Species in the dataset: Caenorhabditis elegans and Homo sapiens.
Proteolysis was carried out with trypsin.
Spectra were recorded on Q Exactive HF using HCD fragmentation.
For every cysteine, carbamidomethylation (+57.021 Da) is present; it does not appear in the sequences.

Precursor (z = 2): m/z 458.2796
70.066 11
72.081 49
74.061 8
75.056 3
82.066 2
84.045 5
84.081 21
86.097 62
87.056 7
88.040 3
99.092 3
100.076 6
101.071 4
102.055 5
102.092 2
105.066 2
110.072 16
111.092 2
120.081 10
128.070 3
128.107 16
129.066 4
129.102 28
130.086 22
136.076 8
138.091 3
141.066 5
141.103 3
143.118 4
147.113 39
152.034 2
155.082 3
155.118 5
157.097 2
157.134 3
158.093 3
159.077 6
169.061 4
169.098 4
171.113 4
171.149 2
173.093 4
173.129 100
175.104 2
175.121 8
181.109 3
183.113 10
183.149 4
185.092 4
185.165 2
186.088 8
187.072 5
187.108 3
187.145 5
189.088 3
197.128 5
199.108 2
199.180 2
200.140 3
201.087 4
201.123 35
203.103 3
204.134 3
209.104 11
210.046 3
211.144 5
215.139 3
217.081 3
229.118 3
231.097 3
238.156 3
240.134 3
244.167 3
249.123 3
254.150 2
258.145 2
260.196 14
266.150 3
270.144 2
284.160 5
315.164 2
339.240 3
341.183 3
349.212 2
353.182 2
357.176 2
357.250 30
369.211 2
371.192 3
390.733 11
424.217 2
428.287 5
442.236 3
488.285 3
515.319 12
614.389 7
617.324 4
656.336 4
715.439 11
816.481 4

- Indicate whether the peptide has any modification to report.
  No, none.

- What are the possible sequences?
  1. VTTVSAPLK, probability 99%

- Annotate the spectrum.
  y1 (147.113), y2 (260.196), y3 (357.250), y4 (428.287), y5 (515.319), y6 (614.389), y7 (715.439), y8 (816.481), b2 (201.123), y1-18 (129.102), y1-17 (130.086), y3-18 (339.240), y7-18^2+ (349.212), b2-18 (183.113), b3-18 (284.160), a2 (173.129), int. SA-18 (141.066), int. AP-28 (141.103), int. SA (159.077), int. AP (169.098), int. PL-28 (183.149), int. TT-18 (185.092), int. VS (187.108), int. TT (203.103), int. PL (211.144), int. VSA-18 (240.134), int. VSA (258.145), int. SAPL (369.211), Imm-P (70.066), Imm-V (72.081), Imm-T (74.061), Imm-K-17 (84.081), Imm-L/I (86.097)

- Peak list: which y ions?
  y1, y2, y3, y4, y5, y6, y7 and y8.